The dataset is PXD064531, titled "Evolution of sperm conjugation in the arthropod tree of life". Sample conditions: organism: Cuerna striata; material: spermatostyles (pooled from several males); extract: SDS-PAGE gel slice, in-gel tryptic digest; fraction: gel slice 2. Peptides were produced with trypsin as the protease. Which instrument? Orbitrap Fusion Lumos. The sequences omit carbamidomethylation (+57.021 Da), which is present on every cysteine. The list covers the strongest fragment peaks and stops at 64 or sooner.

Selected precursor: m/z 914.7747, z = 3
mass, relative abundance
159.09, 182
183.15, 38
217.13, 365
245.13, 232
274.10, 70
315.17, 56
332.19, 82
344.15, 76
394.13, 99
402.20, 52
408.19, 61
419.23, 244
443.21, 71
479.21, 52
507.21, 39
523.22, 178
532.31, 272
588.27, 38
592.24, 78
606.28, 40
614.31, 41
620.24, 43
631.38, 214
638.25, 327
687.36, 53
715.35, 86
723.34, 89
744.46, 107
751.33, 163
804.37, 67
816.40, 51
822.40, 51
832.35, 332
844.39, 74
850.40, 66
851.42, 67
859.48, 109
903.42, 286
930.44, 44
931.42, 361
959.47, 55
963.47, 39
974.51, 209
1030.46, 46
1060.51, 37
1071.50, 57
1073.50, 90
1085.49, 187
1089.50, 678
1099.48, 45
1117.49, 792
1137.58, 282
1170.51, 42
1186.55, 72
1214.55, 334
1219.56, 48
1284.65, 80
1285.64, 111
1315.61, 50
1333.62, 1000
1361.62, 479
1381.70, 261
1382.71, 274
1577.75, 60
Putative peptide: SGEETGDRVWPFPFYDDIVLSNAK, almost certain, 99%
PTMs: none | Molecular formula: C125H180N30O40 | Monoisotopic mass: 2741.2973 Da | Source protein: Cytosol aminopeptidase (g.14109, A0A1B6FE83) | Measured neutral mass: 2741.302 Da | Stretches of unproven order: S1-E3, E4-R8, N22-K24
Marked peaks:
y_3: 332.19
y_4: 419.23
y_5: 532.31
y_6: 631.38
y_7: 744.46
y_8: 859.48
y_9: 974.51
y_10: 1137.58
y_11: 1284.65
y_12: 1381.70
b_3: 274.10
b_8: 832.35
b_9: 931.42
b_10: 1117.49
b_11: 1214.55
b_12: 1361.62
y_3-NH3: 315.17
y_4-NH3: 402.20
b_10-H2O: 1099.48
a_9: 903.42
a_10: 1089.50
a_11: 1186.55
a_12: 1333.62
PF-CO internal: 217.13
PF internal: 245.13
DDI internal: 344.15
YDD internal: 394.13
PFY internal: 408.19
DDIV internal: 443.21
YDDI internal: 507.21
PFYD internal: 523.22
PFYDD internal: 638.25
PFYDDI internal: 751.33
immonium W: 159.09